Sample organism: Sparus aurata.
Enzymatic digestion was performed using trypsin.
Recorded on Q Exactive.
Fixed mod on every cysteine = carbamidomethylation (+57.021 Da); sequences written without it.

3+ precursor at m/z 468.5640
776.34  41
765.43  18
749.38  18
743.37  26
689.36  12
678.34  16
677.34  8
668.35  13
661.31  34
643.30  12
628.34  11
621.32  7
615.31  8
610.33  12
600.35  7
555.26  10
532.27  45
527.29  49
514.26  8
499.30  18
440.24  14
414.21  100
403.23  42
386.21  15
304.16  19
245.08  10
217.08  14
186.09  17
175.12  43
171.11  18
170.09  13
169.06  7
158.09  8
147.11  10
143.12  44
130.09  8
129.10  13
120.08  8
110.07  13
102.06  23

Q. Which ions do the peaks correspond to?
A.
immonium E 102.06
y1-NH3 158.09
y1 175.12
int TD 217.08
int DE 245.08
y2 304.16
a4 386.21
y3 403.23
b4 414.21
a5 499.30
y4-H2O 514.26
b5 527.29
y4 532.27
a6 600.35
b6-H2O 610.33
b6 628.34
y5-H2O 643.30
y5 661.31
b7 743.37
y6 776.34

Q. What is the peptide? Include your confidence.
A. RAGELTDEEVER
ID confidence: 99%

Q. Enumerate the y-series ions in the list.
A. y1, y2, y3, y4, y5 and y6.

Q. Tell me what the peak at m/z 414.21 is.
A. Ion: b4. m/z: 414.21. Corresponds to the first 4 residues (RAGE), charge 1+.

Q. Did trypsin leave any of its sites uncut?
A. Yes; the enzyme missed 1, after R1.

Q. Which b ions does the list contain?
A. b4, b5, b6 and b7.